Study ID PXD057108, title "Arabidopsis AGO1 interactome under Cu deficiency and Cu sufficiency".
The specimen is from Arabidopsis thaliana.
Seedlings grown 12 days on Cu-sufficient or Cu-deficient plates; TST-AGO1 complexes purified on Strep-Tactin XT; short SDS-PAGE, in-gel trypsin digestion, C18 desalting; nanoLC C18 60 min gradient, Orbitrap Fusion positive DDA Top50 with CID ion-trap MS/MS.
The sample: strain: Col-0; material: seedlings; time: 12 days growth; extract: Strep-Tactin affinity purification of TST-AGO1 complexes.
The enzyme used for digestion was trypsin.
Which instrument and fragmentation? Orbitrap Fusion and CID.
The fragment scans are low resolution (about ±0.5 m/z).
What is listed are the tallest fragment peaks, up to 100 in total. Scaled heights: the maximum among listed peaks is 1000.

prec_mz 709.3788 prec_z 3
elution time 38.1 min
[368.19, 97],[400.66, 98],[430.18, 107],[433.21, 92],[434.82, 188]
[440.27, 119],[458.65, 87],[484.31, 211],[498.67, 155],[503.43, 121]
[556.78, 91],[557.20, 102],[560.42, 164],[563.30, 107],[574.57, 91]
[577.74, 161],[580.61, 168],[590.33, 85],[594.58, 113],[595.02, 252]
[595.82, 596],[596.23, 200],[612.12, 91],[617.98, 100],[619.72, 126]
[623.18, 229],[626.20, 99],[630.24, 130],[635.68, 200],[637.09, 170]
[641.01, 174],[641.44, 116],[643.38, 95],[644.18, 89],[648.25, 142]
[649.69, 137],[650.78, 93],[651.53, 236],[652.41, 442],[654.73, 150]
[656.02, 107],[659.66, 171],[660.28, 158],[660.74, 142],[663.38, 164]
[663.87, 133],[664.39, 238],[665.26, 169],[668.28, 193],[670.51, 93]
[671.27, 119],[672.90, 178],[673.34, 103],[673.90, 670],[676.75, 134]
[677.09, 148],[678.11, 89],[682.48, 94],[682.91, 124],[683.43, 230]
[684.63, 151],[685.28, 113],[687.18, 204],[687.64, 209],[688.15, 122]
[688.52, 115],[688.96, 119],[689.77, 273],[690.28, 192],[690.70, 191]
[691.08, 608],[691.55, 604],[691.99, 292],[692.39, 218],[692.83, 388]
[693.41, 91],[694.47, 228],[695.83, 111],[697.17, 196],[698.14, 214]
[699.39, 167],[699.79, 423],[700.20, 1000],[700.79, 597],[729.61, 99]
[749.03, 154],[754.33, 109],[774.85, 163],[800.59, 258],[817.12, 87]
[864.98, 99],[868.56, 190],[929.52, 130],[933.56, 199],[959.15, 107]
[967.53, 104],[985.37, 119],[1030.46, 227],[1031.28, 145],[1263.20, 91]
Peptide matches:
1. RPADNSINVETEAVKLQNK (prob. 0.99)
Modifications: none | Molecular formula: C89H152N28O32 | Monoisotopic mass: 2125.1127 Da | Error: +0.9 ppm | Share of listed intensity explained: 17% | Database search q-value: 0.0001 | Residues whose order the peaks leave open: R1-D4, N5-S6, K15-Q17, N18-K19
Assigned peaks:
| m/z | ion |
|---|---|
| 440.27 | b4 |
| 484.31 | b9(2+) or y4-18 |
| 580.61 | y10(2+) |
| 630.24 | y5 or y11(2+) |
| 641.44 | b6 |
| 663.87 | b12(2+) |
| 687.18 | y12(2+) |
| 699.79 | b13(2+) |
| 729.61 | y6 |
| 749.03 | b14(2+) |
| 754.33 | b7 |
| 800.59 | y7 |
| 868.56 | b8 |
| 929.52 | y8 |
| 933.56 | b17(2+) |
| 967.53 | b9 |
| 1030.46 | y9 |
| 1031.28 | y9 iso1 |